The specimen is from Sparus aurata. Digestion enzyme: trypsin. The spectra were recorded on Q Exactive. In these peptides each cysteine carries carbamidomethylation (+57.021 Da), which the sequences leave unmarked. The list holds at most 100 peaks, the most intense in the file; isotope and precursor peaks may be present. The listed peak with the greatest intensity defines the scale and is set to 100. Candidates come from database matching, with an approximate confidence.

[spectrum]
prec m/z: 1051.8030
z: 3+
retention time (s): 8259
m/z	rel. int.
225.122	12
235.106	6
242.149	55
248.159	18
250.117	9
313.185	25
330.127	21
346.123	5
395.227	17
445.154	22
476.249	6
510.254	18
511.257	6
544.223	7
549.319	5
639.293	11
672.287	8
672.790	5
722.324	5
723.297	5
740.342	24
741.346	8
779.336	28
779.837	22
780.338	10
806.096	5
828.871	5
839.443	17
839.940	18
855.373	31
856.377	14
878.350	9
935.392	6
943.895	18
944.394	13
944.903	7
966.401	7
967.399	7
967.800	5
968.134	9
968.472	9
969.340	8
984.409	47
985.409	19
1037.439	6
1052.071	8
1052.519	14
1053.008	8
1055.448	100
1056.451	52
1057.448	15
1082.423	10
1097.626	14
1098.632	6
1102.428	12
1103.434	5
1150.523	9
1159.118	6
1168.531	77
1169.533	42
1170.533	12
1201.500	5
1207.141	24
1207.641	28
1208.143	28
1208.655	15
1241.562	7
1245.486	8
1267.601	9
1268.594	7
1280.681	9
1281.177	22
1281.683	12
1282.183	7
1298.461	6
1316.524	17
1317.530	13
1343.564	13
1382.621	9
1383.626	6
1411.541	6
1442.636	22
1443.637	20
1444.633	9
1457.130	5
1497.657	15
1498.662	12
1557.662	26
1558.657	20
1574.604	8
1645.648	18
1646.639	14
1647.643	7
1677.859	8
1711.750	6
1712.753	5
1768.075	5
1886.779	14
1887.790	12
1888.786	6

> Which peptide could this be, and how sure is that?
LQAYLEEHEDDVDVDDVLAEDTEDFTK
Est. probability: 99%

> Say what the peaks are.
y9 1055.448
y10 1168.531
b2 242.149
y9+i 1056.451
y8 984.409
y10+i 1169.533
y7 855.373
b13²⁺ 779.336
b13 1557.662
b3 313.185
y6 740.342
b13²⁺+i 779.837
DDVD internal 445.154
b12 1442.636
DDV internal 330.127
b13+i 1558.657
b12+i 1443.637
y8+i 985.409
y2 248.159
b16²⁺ 943.895
y4 510.254
y3 395.227
y13 1497.657
y9+2i 1057.448
b16 1886.779
y7+i 856.377
b11 1343.564
b16²⁺+i 944.394
y10+2i 1170.533
b16+i 1887.790
y13+i 1498.662
b2-NH3 225.122
y5 639.293
b13²⁺+2i 780.338
y11 1267.601
y10-H2O 1150.523
b12+2i 1444.633
y12 1382.621
b11²⁺ 672.287
y6+i 741.346
y8-H2O 966.401
y8-H2O+i 967.399
b16²⁺+2i 944.903
y11+i 1268.594
y15 1711.750
b4 476.249
b16-NH3²⁺ 935.392
y4+i 511.257
y9-H2O 1037.439
y12+i 1383.626
b16+2i 1888.786
AY internal 235.106
y6-H2O 722.324
EDT internal 346.123
b11²⁺+i 672.790
b14²⁺ 828.871
y15+i 1712.753

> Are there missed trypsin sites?
None were missed.

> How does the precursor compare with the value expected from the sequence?
Referenced to the computed m/z of 1051.8017, the error is +1.2 ppm.

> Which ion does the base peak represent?
What appears at m/z 1055.448 is y9, namely the last 9 residues (AEDTEDFTK), charge 1+.

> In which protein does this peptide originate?
SAP domain containing ribonucleoprotein (sarnp, A0A671UZD7), residues 43 to 69.